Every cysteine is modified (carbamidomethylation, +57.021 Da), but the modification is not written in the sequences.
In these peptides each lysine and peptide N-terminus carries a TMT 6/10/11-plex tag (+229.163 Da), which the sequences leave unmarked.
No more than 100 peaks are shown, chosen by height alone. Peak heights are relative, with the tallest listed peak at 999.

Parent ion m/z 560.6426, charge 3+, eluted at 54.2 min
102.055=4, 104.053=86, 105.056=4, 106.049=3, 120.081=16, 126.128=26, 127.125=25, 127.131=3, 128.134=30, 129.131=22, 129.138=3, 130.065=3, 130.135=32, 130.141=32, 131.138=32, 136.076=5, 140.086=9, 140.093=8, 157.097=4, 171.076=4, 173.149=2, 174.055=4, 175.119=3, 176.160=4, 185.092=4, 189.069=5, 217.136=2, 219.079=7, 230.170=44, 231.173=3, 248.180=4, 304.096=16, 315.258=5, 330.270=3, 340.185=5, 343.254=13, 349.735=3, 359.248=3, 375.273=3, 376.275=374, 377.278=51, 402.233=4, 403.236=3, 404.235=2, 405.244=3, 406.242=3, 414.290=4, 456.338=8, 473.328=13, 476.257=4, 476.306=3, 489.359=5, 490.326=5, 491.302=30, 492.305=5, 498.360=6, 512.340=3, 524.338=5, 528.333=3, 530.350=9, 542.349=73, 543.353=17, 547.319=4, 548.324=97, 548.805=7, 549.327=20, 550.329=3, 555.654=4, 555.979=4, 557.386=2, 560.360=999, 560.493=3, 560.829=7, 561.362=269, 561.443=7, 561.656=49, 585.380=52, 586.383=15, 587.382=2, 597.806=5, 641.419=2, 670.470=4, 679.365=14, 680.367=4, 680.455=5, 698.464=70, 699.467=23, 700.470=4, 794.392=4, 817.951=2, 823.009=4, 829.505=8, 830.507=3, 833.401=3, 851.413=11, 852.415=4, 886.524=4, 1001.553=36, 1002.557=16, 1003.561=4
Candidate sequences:
1) ILELMGDMGDK	99%
Modified residues: only the fixed ones | Formula: C67[13C]8H128N14[15N]2O22S2 | Calculated mass: 1678.9040 Da | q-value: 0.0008 | Observed mass: 1678.906 Da
Peak annotations: 102.055 [imm. E]; 104.053 [imm. M]; 105.056 [imm. M M+1]; 126.128 [tag reporter]; 127.125 [tag reporter]; 127.131 [tag reporter]; 128.134 [tag reporter]; 129.131 [tag reporter]; 129.138 [tag reporter]; 130.135 [tag reporter]; 130.141 [tag reporter]; 131.138 [tag reporter]; 189.069 [internal MG]; 230.170 [intact tag]; 231.173 [intact tag M+1]; 304.096 [internal MGD]; 315.258 [a1]; 340.185 [y4++]; 343.254 [b1]; 359.248 [y1-NH3]; 376.275 [y1]; 377.278 [y1 M+1]; 456.338 [b2]; 491.302 [y2]; 492.305 [y2 M+1]; 548.324 [y3]; 549.327 [y3 M+1]; 550.329 [y3 M+2]; 557.386 [a3]; 585.380 [b3]; 586.383 [b3 M+1]; 587.382 [b3 M+2]; 670.470 [a4]; 679.365 [y4]; 680.367 [y4 M+1]; 680.455 [b4-H2O]; 698.464 [b4]; 699.467 [b4 M+1]; 700.470 [b4 M+2]; 794.392 [y5]; 829.505 [b5]; 830.507 [b5 M+1]; 833.401 [y6-H2O]; 851.413 [y6]; 852.415 [y6 M+1]; 886.524 [b6]; 1001.553 [b7]; 1002.557 [b7 M+1]; 1003.561 [b7 M+2]

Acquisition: This sample is of Oceanidesulfovibrio marinus origin. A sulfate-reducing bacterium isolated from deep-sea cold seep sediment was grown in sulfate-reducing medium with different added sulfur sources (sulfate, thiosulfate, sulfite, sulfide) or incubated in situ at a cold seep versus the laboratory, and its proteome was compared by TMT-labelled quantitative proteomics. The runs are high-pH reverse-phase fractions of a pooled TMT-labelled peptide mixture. The sample: run type: fraction series; strain: CS1; material: cells. Digest: trypsin. Acquired on Q Exactive Plus with HCD.